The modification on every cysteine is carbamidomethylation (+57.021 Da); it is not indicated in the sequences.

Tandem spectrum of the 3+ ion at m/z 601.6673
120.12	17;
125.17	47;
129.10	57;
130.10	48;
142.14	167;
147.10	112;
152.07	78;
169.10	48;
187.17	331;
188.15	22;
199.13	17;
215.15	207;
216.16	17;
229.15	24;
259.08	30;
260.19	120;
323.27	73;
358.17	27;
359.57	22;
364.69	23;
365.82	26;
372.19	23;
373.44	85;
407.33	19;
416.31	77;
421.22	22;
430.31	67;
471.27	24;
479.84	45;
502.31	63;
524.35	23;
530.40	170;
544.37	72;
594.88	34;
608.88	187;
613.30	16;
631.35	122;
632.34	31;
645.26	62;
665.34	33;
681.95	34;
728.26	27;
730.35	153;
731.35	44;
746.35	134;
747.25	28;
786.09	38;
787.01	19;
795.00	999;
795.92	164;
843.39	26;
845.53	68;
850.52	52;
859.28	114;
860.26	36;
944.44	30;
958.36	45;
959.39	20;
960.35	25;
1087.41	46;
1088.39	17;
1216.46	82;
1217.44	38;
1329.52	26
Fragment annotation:
m/z 120.12: imm. F
m/z 129.10: y1-H2O
m/z 147.10: y1
m/z 187.17: a2
m/z 215.15: b2
m/z 260.19: y2
m/z 365.82: y6++
m/z 421.22: b7-H2O++
m/z 430.31: b7++
m/z 502.31: y4
m/z 530.40: y9++
m/z 594.88: y10-H2O++
m/z 631.35: y5
m/z 632.34: y5 iso1
m/z 681.95: y11++
m/z 730.35: y6
m/z 731.35: y6 iso1
m/z 746.35: y12++
m/z 795.00: y13++
m/z 843.39: y7
m/z 845.53: y14++
m/z 859.28: b7
m/z 860.26: b7 iso1
m/z 944.44: y8
m/z 960.35: b8
Interpretation: LTPERFDTLVEEIIK
Probability: 99%
Precursor error: -1.4 ppm; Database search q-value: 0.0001; Order taken from the database: R5-F6, E12-I13

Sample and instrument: The study's record names Drosophila melanogaster and Homo sapiens. Conditions of this sample: strain: S2. The protease here was trypsin. The data come from Orbitrap Fusion. The fragment scans are low resolution (about ±0.5 m/z).